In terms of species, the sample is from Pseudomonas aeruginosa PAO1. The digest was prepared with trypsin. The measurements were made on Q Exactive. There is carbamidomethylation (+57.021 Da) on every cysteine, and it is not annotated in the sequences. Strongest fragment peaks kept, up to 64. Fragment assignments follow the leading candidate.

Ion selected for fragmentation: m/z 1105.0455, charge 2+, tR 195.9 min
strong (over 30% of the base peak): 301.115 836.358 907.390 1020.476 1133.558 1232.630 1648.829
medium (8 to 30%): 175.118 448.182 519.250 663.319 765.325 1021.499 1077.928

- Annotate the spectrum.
  175.118: y1 +R, 519.250: y4 +ENT, 765.325: y6 +MD, 836.358: y7 +A, 907.390: y8 +A, 1020.476: y9 +L, 1133.558: y10 +L, 1232.630: y11 +V, 1648.829: y15, 301.115: b3 +GDQ, 448.182: b4 +F

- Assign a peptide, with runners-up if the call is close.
  GDQFISSELVLLAAMDENTR (99%)

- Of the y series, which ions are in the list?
  y1, y4, y6, y7, y8, y9, y10, y11 and y15.

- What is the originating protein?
  Chaperone protein ClpB (clpB, Q9HVN5), residues 102 to 121.

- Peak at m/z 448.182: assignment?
  The peak at m/z 448.182 is the ion b4, which here means the first 4 residues (GDQF), charge 1+.

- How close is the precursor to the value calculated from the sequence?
  The mass error is +1.4 ppm, as the calculated m/z is 1105.0439.